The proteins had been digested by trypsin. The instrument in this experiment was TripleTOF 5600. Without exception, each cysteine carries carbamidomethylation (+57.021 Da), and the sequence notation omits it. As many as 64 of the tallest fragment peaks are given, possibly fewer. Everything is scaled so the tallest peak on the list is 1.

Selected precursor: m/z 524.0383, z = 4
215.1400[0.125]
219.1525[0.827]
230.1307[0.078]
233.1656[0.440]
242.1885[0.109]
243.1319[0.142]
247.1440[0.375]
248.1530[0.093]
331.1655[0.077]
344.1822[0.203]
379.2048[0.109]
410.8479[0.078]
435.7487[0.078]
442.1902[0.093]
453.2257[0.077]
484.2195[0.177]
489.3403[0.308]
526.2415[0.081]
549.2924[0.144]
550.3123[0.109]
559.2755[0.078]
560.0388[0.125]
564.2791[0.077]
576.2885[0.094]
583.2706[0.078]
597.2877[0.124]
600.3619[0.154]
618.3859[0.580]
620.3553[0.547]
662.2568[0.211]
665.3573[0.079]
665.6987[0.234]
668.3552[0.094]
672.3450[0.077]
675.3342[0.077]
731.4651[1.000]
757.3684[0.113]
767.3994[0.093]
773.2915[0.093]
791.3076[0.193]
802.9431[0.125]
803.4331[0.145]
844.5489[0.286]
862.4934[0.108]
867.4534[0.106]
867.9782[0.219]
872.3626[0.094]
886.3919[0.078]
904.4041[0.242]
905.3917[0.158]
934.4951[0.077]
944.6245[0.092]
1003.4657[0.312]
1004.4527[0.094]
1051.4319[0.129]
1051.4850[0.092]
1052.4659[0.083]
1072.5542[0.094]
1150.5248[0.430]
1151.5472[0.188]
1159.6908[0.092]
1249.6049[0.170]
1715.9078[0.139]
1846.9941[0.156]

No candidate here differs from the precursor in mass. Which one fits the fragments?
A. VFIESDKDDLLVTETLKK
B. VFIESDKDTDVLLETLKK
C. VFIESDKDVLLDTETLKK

Candidate B. Ion matches (b and y): 8 for A, 12 for B and 8 for C.

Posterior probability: 0.99
Explained peaks: 731.4651 y6, 219.1525 a2, 618.3859 y5, 1150.5248 b10, 247.1440 b2, 489.3403 y4, 844.5489 y7, 344.1822 int LET, 1249.6049 b11, 1846.9941 y16, 600.3619 y5-H2O, 243.1319 int IE, 1715.9078 y15-H2O, 802.9431 y14^2, 215.1400 int TL, 867.4534 y15^2, 1159.6908 y10, 665.3573 y17^3